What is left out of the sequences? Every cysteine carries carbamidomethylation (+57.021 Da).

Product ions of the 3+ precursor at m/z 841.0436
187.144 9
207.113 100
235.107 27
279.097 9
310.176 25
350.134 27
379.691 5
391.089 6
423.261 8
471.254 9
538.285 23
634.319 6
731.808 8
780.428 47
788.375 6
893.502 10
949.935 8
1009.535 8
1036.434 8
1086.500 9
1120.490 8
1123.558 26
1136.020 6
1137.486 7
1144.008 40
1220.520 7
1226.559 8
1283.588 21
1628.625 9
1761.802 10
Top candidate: AYDATTHFETTCDDIK[GG]DIYK (confidence 99%)
Theoretical neutral mass: 2520.1115 Da | Error: -1.0 ppm | Intensity explained: 88% | Protein: Rab GDP dissociation inhibitor beta (Gdi2, Q61598) | Species: Mus musculus | Measured neutral mass: 2520.109 Da | Order not fixed by the main ion series: A1-Y2, A4-T6, F8-E9, Y19-K20
Matched peaks:
187.144 9 unknown
207.113 100 a2
235.107 27 b2
279.097 9 int(YD)
310.176 25 y2
350.134 27 b3
379.691 5 unknown
391.089 6 int(CDD)
423.261 8 y3
471.254 9 int(DIK[GG])
538.285 23 y4
634.319 6 int(K[GG]DIY)
731.808 8 unknown
780.428 47 y5
788.375 6 unknown
893.502 10 y6
949.935 8 y14++
1009.535 8 unknown
1036.434 8 b9
1086.500 9 y17++
1120.490 8 unknown
1123.558 26 y8
1136.020 6 unknown
1137.486 7 b10
1144.008 40 y18++
1220.520 7 b11-H2O
1226.559 8 unknown
1283.588 21 y9
1628.625 9 b14
1761.802 10 y13

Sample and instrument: Species: Mus musculus. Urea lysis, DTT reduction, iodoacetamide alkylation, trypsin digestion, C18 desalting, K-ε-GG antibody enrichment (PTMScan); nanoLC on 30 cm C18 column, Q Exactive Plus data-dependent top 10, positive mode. Recorded for this sample: material: macrophages; treatment: vehicle (PBS); extract: K-ε-GG ubiquitin remnant peptide enrichment. Protease used: trypsin. Frag. method: HCD.